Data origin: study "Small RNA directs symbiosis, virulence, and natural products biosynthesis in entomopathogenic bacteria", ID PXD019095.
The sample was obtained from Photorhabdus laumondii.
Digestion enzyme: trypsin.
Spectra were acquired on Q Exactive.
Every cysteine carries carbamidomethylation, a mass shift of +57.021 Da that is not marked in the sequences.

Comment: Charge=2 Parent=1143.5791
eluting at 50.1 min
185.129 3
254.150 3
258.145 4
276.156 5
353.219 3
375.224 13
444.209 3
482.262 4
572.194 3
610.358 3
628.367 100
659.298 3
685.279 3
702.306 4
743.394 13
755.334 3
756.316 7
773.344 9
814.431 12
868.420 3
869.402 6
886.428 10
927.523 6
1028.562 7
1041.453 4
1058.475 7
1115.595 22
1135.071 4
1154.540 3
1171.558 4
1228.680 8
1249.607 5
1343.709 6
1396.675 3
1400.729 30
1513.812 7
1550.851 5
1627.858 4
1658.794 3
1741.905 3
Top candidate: IASGDTNNLGDISTLADPGVVEK
Certainty: 99%
Formula: C96H160N26O38; Monoisotopic mass: 2285.1387 Da; Precursor mass error: +2.2 ppm; Intensity explained: 93%; Backbone bonds with an ion: 16 of 22; Protein match: Acetyl-coenzyme A synthetase (acs, Q7MBA6); Protein positions: 618-640; Species: Photorhabdus laumondii; Observed mass: 2285.144 Da
Assigned peaks:
185.129 3 b2
254.150 3 b3-H2O
258.145 4 y2-H2O
276.156 5 y2
353.219 3 int PGVV
375.224 13 y3
444.209 3 b5
482.262 4 int PGVVE
572.194 3 n/a
610.358 3 y6-H2O
628.367 100 y6
659.298 3 b7
685.279 3 n/a
702.306 4 n/a
743.394 13 y7
755.334 3 b8-H2O
756.316 7 b8-NH3
773.344 9 b8
814.431 12 y8
868.420 3 b9-H2O
869.402 6 b9-NH3
886.428 10 b9
927.523 6 y9
1028.562 7 y10
1041.453 4 b11-NH3
1058.475 7 b11
1115.595 22 y11
1135.071 4 parent-NH3^2
1154.540 3 b12-NH3
1171.558 4 b12
1228.680 8 y12
1249.607 5 n/a
1343.709 6 y13
1396.675 3 n/a
1400.729 30 y14
1513.812 7 y15
1550.851 5 n/a
1627.858 4 y16
1658.794 3 b17
1741.905 3 y17